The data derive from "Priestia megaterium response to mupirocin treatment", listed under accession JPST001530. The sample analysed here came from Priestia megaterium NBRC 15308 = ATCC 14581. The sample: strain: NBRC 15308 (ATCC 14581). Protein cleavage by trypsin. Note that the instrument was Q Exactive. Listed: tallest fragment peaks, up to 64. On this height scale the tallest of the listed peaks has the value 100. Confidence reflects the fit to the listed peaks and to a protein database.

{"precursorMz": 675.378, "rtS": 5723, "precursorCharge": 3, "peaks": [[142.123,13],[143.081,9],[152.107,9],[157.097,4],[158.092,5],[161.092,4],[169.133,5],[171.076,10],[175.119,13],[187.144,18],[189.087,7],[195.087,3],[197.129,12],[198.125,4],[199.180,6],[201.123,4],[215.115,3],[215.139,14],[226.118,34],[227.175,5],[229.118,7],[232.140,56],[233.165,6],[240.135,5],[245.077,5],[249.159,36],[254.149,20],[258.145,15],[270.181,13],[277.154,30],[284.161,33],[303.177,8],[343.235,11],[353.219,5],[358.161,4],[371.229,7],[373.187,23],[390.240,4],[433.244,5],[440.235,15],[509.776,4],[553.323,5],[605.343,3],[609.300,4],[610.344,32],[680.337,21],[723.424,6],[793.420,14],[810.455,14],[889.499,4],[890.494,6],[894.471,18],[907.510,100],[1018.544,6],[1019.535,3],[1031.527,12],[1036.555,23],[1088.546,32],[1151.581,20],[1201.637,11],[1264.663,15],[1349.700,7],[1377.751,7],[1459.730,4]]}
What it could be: {"LTGVLYILDEPSIGLHQR": "99%"}
Observed mass: 2023.112 Da; Residues the ladder does not order: L1-T2, G3-V4, L5-Y6
Fragment annotation:
GV internal 157.097
y1-NH3 158.092
y1 175.119
a2 187.144
b2-H2O 197.129
IL-CO internal 199.180
SI internal 201.123
b2 215.139
IL internal 227.175
LD internal 229.118
TGV-H2O internal 240.135
DE internal 245.077
LY-CO internal 249.159
b3-H2O 254.149
TGV internal 258.145
GVL internal 270.181
LY internal 277.154
y2 303.177
a4 343.235
b4-H2O 353.219
LDE internal 358.161
b4 371.229
LYI internal 390.240
GVLY internal 433.244
y3 440.235
y9-H2O++ 509.776
y4 553.323
PSIGLH internal 605.343
y5 610.344
y6 723.424
y7 810.455
y8-H2O 889.499
y8 907.510
y9-H2O 1018.544
y9-NH3 1019.535
y9 1036.555
y10 1151.581
y11 1264.663
y12 1377.751